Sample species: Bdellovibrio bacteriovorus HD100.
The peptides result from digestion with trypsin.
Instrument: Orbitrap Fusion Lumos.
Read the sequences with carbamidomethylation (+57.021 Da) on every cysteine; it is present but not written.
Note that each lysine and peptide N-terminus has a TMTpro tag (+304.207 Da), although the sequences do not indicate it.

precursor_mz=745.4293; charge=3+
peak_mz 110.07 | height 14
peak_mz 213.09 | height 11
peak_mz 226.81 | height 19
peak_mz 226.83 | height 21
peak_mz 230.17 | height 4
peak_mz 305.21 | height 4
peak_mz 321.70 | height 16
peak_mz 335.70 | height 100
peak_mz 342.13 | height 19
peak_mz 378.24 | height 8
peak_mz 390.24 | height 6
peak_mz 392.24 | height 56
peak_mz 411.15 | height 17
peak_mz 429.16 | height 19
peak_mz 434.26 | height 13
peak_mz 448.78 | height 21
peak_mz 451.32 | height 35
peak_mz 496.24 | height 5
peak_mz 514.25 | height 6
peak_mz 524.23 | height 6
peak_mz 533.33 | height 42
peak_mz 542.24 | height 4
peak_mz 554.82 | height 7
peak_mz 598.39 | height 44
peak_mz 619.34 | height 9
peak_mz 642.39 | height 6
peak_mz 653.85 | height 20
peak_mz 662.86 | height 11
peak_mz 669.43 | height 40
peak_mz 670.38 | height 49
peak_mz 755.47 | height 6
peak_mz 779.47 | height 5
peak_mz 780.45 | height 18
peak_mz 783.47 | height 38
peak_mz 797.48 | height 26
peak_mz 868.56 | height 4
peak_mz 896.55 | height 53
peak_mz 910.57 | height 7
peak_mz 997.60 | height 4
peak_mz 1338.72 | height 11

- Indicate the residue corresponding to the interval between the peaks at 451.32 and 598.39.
  The separation is 147.07, consistent with phenylalanine (F) at residue mass 147.07.

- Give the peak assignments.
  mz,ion
110.07,Imm-H
213.09,PD internal
305.21,intact tag
335.70,b3²⁺
342.13,PDE internal
392.24,b4²⁺
429.16,PDES internal
434.26,b1
448.78,b5²⁺
451.32,y1
533.33,b2
542.24,PDESI internal
554.82,b7²⁺
598.39,y2
619.34,b8²⁺
642.39,a3
653.85,b9-H2O²⁺
662.86,b9²⁺
669.43,y3
670.38,b3
755.47,a4
779.47,y4-H2O
780.45,y4-NH3
783.47,b4
797.48,y4
868.56,a5
896.55,b5
910.57,y5
997.60,y6
1338.72,y9

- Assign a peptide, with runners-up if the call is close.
    EVHLLPDESIQAFK (99%)

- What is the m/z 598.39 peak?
  The ion y2 accounts for m/z 598.39: the last 2 residues (FK), charge 1+.

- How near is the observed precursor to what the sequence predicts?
  m/z (calc) = 745.4274; error = +2.6 ppm.

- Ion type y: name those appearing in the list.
  y1, y2, y3, y4, y5, y6 and y9.